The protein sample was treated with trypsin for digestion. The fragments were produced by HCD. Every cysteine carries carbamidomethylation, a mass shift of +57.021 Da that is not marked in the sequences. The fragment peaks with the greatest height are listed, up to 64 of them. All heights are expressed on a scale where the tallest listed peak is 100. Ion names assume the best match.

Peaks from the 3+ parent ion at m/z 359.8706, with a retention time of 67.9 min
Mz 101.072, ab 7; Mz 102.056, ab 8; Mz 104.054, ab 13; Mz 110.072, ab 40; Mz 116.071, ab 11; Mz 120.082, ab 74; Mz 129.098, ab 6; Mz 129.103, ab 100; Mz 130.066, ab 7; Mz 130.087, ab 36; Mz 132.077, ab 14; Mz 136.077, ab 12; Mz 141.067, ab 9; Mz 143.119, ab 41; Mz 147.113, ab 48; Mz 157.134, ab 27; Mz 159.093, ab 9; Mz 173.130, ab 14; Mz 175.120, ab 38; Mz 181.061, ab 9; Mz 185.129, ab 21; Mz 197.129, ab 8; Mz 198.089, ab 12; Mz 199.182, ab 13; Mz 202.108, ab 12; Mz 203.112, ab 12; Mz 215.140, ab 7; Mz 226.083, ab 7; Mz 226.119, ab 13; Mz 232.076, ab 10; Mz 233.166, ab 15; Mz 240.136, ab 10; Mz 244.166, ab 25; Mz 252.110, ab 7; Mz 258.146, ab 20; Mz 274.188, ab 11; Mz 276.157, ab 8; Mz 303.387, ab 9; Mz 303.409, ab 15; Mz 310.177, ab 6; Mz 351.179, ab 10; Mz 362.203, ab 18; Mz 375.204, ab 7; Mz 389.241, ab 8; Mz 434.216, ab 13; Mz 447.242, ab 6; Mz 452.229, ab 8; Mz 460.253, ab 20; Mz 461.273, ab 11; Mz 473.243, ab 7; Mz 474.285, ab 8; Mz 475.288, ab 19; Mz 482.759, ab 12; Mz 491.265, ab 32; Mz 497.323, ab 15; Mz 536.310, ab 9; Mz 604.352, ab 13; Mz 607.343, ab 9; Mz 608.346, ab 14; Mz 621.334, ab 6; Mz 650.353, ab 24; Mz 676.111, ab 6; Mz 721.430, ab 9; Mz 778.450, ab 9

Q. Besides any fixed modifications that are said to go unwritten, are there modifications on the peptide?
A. Negative.

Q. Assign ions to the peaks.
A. 102.056 [Imm-E] | 120.082 [Imm-F] | 129.103 [y1-18] | 130.087 [y1-17] | 147.113 [y1] | 157.134 [a2] | 185.129 [b2] | 258.146 [y2-18] | 276.157 [y2] | 375.204 [internal-NFL] | 389.241 [y3] | 447.242 [y7(2+)] | 482.759 [y8(2+)] | 536.310 [y4] | 650.353 [y5] | 778.450 [y6]

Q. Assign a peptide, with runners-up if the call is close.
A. IADKNFLEK
Confidence in the match: 0.99

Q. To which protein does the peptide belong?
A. Larval serum protein 1 gamma chain (Lsp1gamma, P11997), residues 26 to 34 (other genes whose proteins hold it: 1).